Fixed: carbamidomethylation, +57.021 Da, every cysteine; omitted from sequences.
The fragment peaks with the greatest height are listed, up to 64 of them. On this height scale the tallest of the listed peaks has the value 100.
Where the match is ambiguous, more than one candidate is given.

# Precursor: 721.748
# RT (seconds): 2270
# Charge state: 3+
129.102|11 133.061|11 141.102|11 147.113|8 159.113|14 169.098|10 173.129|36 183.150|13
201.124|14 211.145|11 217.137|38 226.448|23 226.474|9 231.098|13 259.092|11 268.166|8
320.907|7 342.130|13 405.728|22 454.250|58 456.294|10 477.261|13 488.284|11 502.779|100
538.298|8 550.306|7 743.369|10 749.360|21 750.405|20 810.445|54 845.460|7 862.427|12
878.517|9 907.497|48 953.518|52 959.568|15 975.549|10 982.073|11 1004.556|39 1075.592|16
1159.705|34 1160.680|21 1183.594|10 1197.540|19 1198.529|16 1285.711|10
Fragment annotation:
mz,ion
141.10,int AP-CO
169.10,int AP
173.13,a2
183.15,int PI-CO
201.12,b2
211.15,int PI
405.73,y7++
454.25,y8++
456.29,y4
488.28,b9++
502.78,y9++
538.30,y10++
750.41,b7
810.45,y7
845.46,b16-H2O++
878.52,b8
907.50,y8
975.55,b9
982.07,y18++
1004.56,y9
1075.59,y10
1159.71,b11
1285.71,y12
First choice: SIGIEHLKPIAPPPQEALPR
Assignment confidence: 90%
Alternatives: none found
Intensity explained: 61% | Cleavages seen: 9 of 19 | Observed mass: 2162.222 Da | Order not fixed by the main ion series: S1-I2, G3-L7, P14-E16, A17-R20

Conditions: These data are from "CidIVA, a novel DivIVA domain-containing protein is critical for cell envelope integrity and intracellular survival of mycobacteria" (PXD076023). Experimental condition: organism: Mycobacterium smegmatis; material: cell lysate immunoprecipitate; treatment: anti-FLAG pull-down; time: 12 h growth. Proteins were cut into peptides with trypsin. The peptide ions were fragmented by HCD; the mass spectrometer was orbitrap.